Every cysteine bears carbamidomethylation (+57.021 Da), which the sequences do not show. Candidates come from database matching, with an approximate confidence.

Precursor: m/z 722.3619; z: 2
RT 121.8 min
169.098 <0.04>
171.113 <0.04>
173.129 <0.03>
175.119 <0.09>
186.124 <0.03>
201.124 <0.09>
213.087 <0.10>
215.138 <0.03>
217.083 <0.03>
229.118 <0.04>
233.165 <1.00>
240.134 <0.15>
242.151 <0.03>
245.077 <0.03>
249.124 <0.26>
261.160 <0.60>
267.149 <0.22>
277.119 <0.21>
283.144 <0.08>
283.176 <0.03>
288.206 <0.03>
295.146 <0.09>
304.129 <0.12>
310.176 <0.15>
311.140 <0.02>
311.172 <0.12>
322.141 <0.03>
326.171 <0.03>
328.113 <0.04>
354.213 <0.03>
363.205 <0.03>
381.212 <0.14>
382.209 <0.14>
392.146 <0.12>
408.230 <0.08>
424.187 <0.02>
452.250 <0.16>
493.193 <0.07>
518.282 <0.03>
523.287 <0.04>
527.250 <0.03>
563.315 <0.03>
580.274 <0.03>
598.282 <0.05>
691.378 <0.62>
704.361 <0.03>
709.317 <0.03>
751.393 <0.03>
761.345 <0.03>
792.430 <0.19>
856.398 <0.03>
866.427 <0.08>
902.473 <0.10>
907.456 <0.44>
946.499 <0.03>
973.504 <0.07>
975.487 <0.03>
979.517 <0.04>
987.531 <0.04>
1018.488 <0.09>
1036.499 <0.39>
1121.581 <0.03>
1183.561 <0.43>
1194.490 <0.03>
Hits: {"LFFEDTPAAAAYK": "secure, 99%"}
Modifications: none | Cleavages seen: 9 of 12 | Neutral mass: 1442.709 Da
Labelled peaks: int(PA) 169.098, int(DT) 217.083, a2+ 233.165, int(PAA) 240.134, int(ED) 245.077, int(FE-CO) 249.124, b2+ 261.160, int(FF-CO) 267.149, int(FE) 277.119, int(FF) 295.146, y2+ 310.176, int(PAAA) 311.172, y3-H2O+ 363.205, y3+ 381.212, int(PAAAA) 382.209, int(FED) 392.146, b3+ 408.230, int(FFE) 424.187, y4+ 452.250, int(FEDT) 493.193, y5+ 523.287, y7+ 691.378, y8+ 792.430, y9+ 907.456, y10-H2O+ 1018.488, y10+ 1036.499, y11+ 1183.561

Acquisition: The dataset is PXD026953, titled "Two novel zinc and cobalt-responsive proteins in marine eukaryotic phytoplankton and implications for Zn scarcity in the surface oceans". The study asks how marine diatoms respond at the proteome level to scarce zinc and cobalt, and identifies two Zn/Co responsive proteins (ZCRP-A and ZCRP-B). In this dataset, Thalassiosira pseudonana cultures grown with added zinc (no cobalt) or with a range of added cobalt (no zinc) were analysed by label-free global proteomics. The sample: organism: Thalassiosira pseudonana; strain: CCMP1335; material: whole cells; treatment: cobalt added (no zinc); time: log phase; medium: EDTA-buffered trace metal seawater medium. Proteins were digested with trypsin. Instrument: Q Exactive.